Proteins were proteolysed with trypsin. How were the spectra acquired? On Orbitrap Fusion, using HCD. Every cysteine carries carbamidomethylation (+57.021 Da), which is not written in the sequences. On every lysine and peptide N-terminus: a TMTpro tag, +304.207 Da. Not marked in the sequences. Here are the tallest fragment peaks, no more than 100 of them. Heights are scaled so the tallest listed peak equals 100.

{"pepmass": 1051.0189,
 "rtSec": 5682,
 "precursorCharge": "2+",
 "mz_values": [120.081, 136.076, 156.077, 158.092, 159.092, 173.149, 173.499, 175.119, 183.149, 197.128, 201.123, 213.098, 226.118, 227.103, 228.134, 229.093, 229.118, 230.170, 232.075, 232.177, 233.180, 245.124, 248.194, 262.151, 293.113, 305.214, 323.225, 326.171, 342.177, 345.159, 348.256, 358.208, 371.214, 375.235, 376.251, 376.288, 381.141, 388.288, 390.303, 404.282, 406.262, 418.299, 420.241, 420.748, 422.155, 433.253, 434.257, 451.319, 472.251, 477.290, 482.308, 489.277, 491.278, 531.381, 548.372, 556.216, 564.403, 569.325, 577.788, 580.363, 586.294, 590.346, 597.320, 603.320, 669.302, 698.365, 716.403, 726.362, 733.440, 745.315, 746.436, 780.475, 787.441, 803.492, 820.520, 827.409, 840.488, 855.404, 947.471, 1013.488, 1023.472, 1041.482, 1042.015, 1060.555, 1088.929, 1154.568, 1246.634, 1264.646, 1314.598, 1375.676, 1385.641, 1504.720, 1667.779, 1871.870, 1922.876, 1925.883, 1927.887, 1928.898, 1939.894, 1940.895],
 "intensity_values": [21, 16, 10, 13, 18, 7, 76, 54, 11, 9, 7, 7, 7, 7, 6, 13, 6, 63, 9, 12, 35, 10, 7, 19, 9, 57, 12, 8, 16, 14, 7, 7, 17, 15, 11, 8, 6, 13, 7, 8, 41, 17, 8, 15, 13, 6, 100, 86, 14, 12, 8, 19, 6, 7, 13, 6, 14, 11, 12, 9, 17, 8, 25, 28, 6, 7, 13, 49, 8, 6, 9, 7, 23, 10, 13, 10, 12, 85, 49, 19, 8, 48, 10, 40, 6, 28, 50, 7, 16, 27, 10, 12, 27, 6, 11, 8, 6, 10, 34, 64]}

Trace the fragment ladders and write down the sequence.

A neutral mass of 2100.023 Da follows from the precursor at m/z 1051.0189 with charge 2+.

y series (read from the C-terminus; start 19.018, water plus a proton):
y1 175.119: +156.101 = R
y2 262.151: +87.032 = S
y3 375.235: +113.084 = L/I
y4 489.277: +114.042 = N
y5 603.320: +114.043 = N
y6 716.403: +113.083 = L/I
y7 787.441: +71.038 = A
y8 947.471: +160.030 = C(+57.02)
y9 1060.555: +113.084 = L/I
y10 1246.634: +186.079 = W
y11 1375.676: +129.042 = E
y12 1504.720: +129.044 = E
y13 1667.779: +163.059 = Y
From the final y ion to the full peptide (MH+): 433.25 = E with the terminal +304.21

In the b series, reading runs from the N-terminus and begins at a proton (1.007):
b1 434.257: +433.250 = E with the terminal +304.21
b2 597.320: +163.063 = Y
b3 726.362: +129.042 = E
b4 855.404: +129.042 = E
b5 1041.482: +186.078 = W
b6 1154.568: +113.086 = L/I
b7 1314.598: +160.030 = C(+57.02)
b8 1385.641: +71.043 = A

EYEEWICAINNISR is the matched peptide, and its calculated mass is 2100.027 Da. The steps do not tell L from I, so the letters chosen there are not shown by the ladders.

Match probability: 0.99
Ion assignments:
434.26  b1
855.40  b4
305.21  cleaved tag
175.12  y1
1246.63  y10
726.36  b3
947.47  y8
1041.48  b5
406.26  a1
1060.56  y9
603.32  y5
1154.57  b6
1667.78  y13
1375.68  y11
597.32  b2
787.44  y7
262.15  y2
1013.49  a5
489.28  y4
159.09  W immonium
586.29  y5-NH3
342.18  internal INN
136.08  Y immonium
1314.60  b7
375.24  y3
345.16  internal ICA
472.25  y4-NH3
229.09  internal NN
422.16  internal YEE
716.40  y6
158.09  y1-NH3
1504.72  y12
569.33  a2
1385.64  b8
827.41  a4
245.12  y2-NH3
1042.02  p-H2O 2+
232.08  internal CA
293.11  internal YE
1023.47  b5-H2O
698.37  a3
201.12  internal IS
358.21  y3-NH3
228.13  internal IN